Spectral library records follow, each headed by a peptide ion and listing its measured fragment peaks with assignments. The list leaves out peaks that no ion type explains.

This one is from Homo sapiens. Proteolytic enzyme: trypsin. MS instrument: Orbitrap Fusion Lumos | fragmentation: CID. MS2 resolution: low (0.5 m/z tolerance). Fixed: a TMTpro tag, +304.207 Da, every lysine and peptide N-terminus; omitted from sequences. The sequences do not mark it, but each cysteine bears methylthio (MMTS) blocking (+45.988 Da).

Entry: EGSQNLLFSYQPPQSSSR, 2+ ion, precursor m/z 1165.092
434.26 59 b1
491.37 24 b2
661.28 58 y6
706.38 42 b4
740.43 48 y7-H2O
758.37 999 y7
759.37 186 y7 13C
820.45 96 b5
821.26 27 b5 13C
868.39 35 y8-H2O
869.35 98 y8-NH3
886.42 134 y8
887.29 33 y8 13C
933.51 225 b6
1029.57 22 b7-NH3
1046.57 274 b7
1047.54 44 b7 13C
1049.49 70 y9
1119.44 37 y10-NH3
1136.59 345 y10
1137.54 68 y10 13C
1193.66 353 b8
1194.58 64 b8 13C
1262.73 45 b9-H2O
1263.86 25 b9-H2O 13C
1265.67 21 y11-H2O
1280.75 97 b9
1283.65 353 y11
1284.64 67 y11 13C
1396.66 192 y12
1397.76 50 y12 13C
1425.77 156 b10-H2O
1443.73 66 b10
1509.83 85 y13
1510.84 29 y13 13C
1543.77 59 a11
1554.72 55 b11-NH3
1555.86 37 b11-NH3 13C
1571.76 827 b11
1572.81 212 b11 13C
1606.72 25 y14-NH3
1623.76 55 y14
1668.90 35 b12
1895.83 116 y17
1896.95 63 y17 13C
How sure: 0.99

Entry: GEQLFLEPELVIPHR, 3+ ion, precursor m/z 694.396
409.28 535 y3
440.34 494 b5++
480.91 623 y8++
504.42 93 y4-H2O
522.37 273 y4
545.39 150 y9++
552.38 130 b7-H2O++
561.35 135 b7++
603.36 84 y5-H2O
604.36 86 y5-NH3
619.33 420 b3
621.40 225 y5
622.41 84 y5 13C
665.50 89 b9-H2O++
730.83 153 b10++
732.39 519 b4
733.41 85 b4 13C
734.41 141 y6
780.36 229 b11++
879.48 412 b5
880.37 82 b5 13C
960.53 999 y8
961.54 282 y8 13C
992.57 189 b6
1089.59 157 y9
1121.61 688 b7
1122.52 199 b7 13C
How sure: 0.99